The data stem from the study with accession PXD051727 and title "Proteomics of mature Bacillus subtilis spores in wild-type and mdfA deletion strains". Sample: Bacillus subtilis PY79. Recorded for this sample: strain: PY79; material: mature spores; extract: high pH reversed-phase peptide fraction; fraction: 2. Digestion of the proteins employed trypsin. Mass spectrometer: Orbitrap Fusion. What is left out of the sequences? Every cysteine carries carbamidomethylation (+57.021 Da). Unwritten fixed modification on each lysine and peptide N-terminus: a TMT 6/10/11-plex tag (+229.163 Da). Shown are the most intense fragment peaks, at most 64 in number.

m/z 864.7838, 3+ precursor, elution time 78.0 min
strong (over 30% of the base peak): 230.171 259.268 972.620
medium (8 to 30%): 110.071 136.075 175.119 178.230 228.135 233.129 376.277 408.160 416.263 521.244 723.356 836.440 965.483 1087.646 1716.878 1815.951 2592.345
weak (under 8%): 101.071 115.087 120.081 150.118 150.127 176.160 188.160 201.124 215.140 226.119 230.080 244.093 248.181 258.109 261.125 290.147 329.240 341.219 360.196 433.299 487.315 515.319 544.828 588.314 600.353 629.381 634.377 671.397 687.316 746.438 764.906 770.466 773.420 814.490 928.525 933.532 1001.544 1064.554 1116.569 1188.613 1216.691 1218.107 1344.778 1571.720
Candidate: QIEAVYVVTDEDTQEVQAGLR, fairly high, 90%
Modifications: only the fixed ones
Chemical formula: C109[13C]4H183N28[15N]O40
Calculated monoisotopic mass: 2591.3282 Da
Precursor mass error: +0.5 ppm
Intensity explained: 21%
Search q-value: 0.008
Neutral mass: 2591.330 Da
Residues whose order the peaks leave open: Q1-E3, V7-E11, T13-Q17, A18-L20
Ion assignments: 230.171 = tag ion, 136.075 = imm. Y, 416.263 = y4, 2592.345 = precursor, 175.119 = y1, 770.466 = b5, 1001.544 = y9, 933.532 = b6, 1116.569 = y10, 671.397 = b4, 600.353 = b3, 101.071 = imm. Q